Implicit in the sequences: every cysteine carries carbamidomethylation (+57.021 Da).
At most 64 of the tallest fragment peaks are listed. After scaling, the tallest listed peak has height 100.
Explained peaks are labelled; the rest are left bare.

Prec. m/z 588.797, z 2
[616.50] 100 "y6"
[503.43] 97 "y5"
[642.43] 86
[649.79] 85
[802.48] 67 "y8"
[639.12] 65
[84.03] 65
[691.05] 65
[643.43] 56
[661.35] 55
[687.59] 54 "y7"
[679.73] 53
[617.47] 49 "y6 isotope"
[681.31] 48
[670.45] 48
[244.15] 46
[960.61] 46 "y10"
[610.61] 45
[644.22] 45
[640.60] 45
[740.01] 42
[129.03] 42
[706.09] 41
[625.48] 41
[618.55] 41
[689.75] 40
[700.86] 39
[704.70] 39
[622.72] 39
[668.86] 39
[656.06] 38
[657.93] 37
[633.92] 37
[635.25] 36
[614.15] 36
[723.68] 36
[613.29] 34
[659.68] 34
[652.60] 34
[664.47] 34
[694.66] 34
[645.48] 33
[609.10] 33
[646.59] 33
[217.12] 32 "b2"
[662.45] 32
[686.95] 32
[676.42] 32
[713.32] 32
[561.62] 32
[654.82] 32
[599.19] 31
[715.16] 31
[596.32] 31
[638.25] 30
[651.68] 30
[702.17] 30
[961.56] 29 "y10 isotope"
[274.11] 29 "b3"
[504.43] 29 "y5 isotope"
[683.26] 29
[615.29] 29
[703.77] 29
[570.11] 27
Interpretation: TN(deam)GTDALGLASR (very strong, 98%)
Chemical formula: C47H81N15O20
Monoisotopic mass: 1175.5782 Da
Share of listed intensity explained: 20%
Bond coverage: 6 of 11
Protein: Uncharacterized protein (TGME49_224700, S8F0H4)
Residues: 798-809
Protein's organism: Toxoplasma gondii
Precursor neutral mass: 1175.579 Da
Order not shown by the fragments: T1-N2, G8-R12

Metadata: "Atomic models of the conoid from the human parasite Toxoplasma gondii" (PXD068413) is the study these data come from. Taxon: Toxoplasma gondii. Proteins were proteolysed with trypsin. What were the spectra measured on? Orbitrap Eclipse. Fragments were measured at unit resolution, so match them within 0.5 m/z.